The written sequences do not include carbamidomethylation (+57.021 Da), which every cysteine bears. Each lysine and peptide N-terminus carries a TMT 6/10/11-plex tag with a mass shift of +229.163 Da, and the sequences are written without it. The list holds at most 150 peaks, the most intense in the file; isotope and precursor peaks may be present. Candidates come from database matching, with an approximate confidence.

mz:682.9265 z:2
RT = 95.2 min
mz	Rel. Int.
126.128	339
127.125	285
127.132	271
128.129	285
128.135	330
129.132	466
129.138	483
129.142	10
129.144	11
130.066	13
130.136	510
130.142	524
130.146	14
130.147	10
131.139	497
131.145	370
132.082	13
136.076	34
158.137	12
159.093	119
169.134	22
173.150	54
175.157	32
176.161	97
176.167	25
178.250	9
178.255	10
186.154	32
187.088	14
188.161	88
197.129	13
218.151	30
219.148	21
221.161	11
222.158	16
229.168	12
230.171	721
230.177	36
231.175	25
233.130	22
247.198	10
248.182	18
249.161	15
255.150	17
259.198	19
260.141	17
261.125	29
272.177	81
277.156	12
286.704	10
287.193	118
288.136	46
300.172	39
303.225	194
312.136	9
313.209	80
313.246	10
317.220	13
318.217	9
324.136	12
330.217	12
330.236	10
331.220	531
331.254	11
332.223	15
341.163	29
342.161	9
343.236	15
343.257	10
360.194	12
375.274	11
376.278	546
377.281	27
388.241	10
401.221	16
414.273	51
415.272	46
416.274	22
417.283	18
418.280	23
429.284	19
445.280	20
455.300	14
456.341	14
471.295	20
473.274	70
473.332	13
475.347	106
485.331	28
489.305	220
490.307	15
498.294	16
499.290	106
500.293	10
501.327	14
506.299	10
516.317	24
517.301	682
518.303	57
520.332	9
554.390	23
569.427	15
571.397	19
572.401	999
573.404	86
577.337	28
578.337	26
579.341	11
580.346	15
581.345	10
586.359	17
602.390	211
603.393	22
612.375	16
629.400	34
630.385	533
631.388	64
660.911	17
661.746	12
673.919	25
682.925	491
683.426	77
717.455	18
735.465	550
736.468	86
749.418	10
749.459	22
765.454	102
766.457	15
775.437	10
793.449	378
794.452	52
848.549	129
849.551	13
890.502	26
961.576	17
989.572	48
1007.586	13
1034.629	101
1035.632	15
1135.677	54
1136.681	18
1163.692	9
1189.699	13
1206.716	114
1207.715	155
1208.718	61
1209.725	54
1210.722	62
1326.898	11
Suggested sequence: TWIYPVK (very strong)
PTMs: only the fixed ones | Backbone bonds with an ion: 6 of 6 | Precursor neutral mass: 1363.838 Da
Fragment assignments: tag reporter (126.128); tag reporter (127.125); tag reporter (127.132); tag reporter (128.129); tag reporter (128.135); tag reporter (129.132); tag reporter (129.138); tag reporter (129.142); tag reporter (129.144); tag reporter (130.136); tag reporter (130.142); tag reporter (130.146); tag reporter (130.147); tag reporter (131.139); tag reporter (131.145); imm Y (136.076); imm W (159.093); int PV-CO (169.134); int PV (197.129); whole tag (230.171); whole tag isotope (231.175); int YP-CO (233.130); int IY-CO (249.161); int YP (261.125); int WI-CO (272.177); int IY (277.156); int WI (300.172); a1 (303.225); b1 (331.220); b1 isotope (332.223); int YPV (360.194); y1 (376.278); y1 isotope (377.281); y2 (475.347); a2 (489.305); a2 isotope (490.307); b2-H2O (499.290); b2-H2O isotope (500.293); b2 (517.301); b2 isotope (518.303); y3-H2O (554.390); y3 (572.401); y3 isotope (573.404); a3 (602.390); a3 isotope (603.393); b3-H2O (612.375); b3 (630.385); b3 isotope (631.388); prec-H2O^2 (673.919); prec^2 (682.925); prec^2 isotope (683.426); y4-H2O (717.455); y4 (735.465); y4 isotope (736.468); a4 (765.454); a4 isotope (766.457); b4-H2O (775.437); b4 (793.449); b4 isotope (794.452); y5 (848.549); y5 isotope (849.551); b5 (890.502); a6 (961.576); b6 (989.572); y6 (1034.629); y6 isotope (1035.632)

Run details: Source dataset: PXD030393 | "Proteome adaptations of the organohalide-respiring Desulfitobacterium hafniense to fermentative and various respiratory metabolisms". Material from Desulfitobacterium hafniense DCB-2 was analysed. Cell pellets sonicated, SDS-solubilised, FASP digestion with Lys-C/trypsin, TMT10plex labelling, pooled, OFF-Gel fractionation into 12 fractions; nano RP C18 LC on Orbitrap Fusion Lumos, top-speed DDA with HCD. Recorded for this sample: strain: DCB-2; material: cells; extract: OFF-Gel peptide fraction; fraction: 12. Proteolysis was carried out with trypsin. The mass spectrometer used was Orbitrap Fusion Lumos, with HCD as the fragmentation method.